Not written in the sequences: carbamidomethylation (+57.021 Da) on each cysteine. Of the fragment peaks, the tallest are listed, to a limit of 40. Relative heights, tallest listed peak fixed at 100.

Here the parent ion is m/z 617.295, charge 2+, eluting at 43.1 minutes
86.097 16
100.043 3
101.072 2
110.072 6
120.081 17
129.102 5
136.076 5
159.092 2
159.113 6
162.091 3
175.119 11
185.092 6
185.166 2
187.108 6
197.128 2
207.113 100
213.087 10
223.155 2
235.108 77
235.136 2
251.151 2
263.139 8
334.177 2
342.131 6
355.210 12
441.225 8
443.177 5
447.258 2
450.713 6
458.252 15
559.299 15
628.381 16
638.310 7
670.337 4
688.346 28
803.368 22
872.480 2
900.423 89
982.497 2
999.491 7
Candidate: SFVPDETPWR [very likely]
Chemical formula: C57H80N14O17 | Bond coverage: 7 of 9 | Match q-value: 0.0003 | From protein: Haloacid dehalogenase (SMACR_03106, A0A8S8ZY02) | Measured neutral mass: 1232.575 Da
Explained peaks: 120.08 -> imm. F, 159.09 -> imm. W, 175.12 -> y1, 185.09 -> internal PD-CO, 197.13 -> internal VP, 207.11 -> a2, 213.09 -> internal PD, 235.11 -> b2, 334.18 -> b3, 342.13 -> internal PDE, 441.23 -> y3-NH3, 443.18 -> internal PDET, 450.71 -> y7 2+, 458.25 -> y3, 559.30 -> y4, 670.34 -> y5-H2O, 688.35 -> y5, 803.37 -> y6, 900.42 -> y7, 999.49 -> y8

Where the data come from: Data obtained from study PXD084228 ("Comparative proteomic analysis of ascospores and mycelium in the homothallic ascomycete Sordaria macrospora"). In terms of species, the sample is from Sordaria macrospora. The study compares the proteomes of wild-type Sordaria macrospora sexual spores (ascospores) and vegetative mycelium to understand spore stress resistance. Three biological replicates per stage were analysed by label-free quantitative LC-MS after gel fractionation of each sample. Conditions of this sample: genotype: wild type; medium: SWG medium. The digestion used trypsin. MS/MS on Q Exactive HF, fragmentation by HCD.